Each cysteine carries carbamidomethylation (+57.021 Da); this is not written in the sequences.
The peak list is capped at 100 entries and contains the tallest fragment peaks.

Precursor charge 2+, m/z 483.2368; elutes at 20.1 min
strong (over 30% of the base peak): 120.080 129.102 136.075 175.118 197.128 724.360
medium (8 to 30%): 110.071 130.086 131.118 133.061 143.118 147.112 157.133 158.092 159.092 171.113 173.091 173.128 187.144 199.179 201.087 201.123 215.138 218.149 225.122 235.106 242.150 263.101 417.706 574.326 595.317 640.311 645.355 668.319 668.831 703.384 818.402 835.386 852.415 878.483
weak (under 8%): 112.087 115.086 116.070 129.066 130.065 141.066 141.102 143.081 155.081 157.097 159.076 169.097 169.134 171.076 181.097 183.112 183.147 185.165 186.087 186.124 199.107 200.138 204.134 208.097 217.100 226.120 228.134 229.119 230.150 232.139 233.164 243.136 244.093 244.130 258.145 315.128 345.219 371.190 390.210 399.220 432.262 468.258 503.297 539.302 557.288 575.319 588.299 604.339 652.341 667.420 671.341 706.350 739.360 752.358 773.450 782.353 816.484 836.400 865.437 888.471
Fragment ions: 120.080 imm(F); 175.118 y(1); 703.384 y(7); 574.326 y(6); 818.402 y(8); 263.101 b(2); 158.092 y(1)-NH3; 235.106 a(2); 503.297 y(5); 432.262 y(4); 112.087 imm(R-NH3); 232.139 y(2); 345.219 y(3)
Top candidate: FDEAASLGR (confidence 99%)
Precursor mass error: -2.4 ppm | Bond coverage: 8 of 8 | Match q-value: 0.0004 | Residues the ladder does not order: none

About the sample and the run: Sample conditions: organism: human gut metagenome; material: feces (ex vivo cultured gut microbiota). Proteins were proteolysed with trypsin. MS instrument: Orbitrap Exploris 480 | fragmentation: HCD.